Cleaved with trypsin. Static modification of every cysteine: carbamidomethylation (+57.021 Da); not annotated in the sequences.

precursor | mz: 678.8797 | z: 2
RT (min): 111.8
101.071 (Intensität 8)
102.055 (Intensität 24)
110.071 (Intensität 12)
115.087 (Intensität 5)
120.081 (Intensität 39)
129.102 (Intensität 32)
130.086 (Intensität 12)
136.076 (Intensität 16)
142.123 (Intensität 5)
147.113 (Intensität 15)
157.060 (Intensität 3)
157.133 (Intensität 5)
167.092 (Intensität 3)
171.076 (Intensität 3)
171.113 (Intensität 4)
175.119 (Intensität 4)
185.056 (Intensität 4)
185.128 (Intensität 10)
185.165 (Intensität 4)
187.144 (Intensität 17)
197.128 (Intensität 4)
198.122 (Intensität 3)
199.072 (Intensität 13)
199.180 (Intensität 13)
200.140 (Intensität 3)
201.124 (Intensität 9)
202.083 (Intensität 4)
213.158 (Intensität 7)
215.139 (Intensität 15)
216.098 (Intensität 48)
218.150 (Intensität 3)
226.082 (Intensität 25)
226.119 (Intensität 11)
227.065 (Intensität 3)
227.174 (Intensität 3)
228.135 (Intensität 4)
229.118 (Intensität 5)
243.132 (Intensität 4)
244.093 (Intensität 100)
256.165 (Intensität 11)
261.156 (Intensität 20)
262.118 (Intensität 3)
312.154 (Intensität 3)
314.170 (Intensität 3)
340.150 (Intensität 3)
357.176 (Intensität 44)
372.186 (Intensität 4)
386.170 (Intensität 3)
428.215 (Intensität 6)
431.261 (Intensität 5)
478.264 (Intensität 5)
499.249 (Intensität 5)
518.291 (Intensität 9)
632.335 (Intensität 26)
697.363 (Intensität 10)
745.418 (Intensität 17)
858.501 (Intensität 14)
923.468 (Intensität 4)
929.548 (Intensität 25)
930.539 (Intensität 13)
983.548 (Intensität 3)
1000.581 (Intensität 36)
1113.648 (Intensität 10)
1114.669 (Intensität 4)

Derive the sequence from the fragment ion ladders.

The neutral mass is 1355.745 Da for the 2+ precursor at m/z 678.8797.

Take water plus a proton (19.018) as the start and read the y series from the C-terminus:
y1 147.113: +128.095 = K
y2 261.156: +114.043 = N
y4 431.261: +170.105 = a gap, perhaps A + V, or G + L/I
y5 518.291: +87.030 = S
y6 632.335: +114.044 = N
y7 745.418: +113.083 = L/I
y8 858.501: +113.083 = L/I
y9 929.548: +71.047 = A
y10 1000.581: +71.033 = A
y11 1113.648: +113.067 = L/I
Interval from the last y ion to the full peptide (MH+): 243.10 = a gap, perhaps D + K, or D + Q, or E + N, or G + W

Reading the b ions from the N-terminus, with a proton (1.007) as the start:
b2 244.093: +243.086 = a gap, perhaps D + Q, or E + N, or G + W
b3 357.176: +113.083 = L/I
b4 428.215: +71.039 = A
b5 499.249: +71.034 = A

These singly charged ions give only part of the sequence: <gap 243.086>LAALLNS<gap 170.105>NK. L is written for L/I.

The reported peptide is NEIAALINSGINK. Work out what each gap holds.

243.086 Da is NE, whose residues add up to 243.086.
170.105 Da is GI, whose residues add up to 170.106.
Peptide mass: 1355.741 Da (calculated).

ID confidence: 99%
Peak annotations: 102.055 (immonium E), 129.102 (y1-H2O), 130.086 (y1-NH3), 147.113 (y1), 157.133 (internal-IA-CO), 171.113 (internal-GI), 185.128 (internal-IA), 199.180 (internal-LI-CO), 200.140 (internal-IN-CO), 202.083 (internal-NS), 215.139 (internal-EI-CO), 216.098 (a2), 226.082 (b2-H2O), 227.065 (b2-NH3), 227.174 (internal-LI), 228.135 (internal-IN), 243.132 (internal-EI), 244.093 (b2), 256.165 (internal-IAA), 261.156 (y2), 314.170 (internal-EIA), 340.150 (b3-NH3), 357.176 (b3), 372.186 (internal-INSG), 428.215 (b4), 431.261 (y4), 499.249 (b5), 518.291 (y5), 632.335 (y6), 745.418 (y7), 858.501 (y8), 929.548 (y9), 983.548 (y10-NH3), 1000.581 (y10), 1113.648 (y11)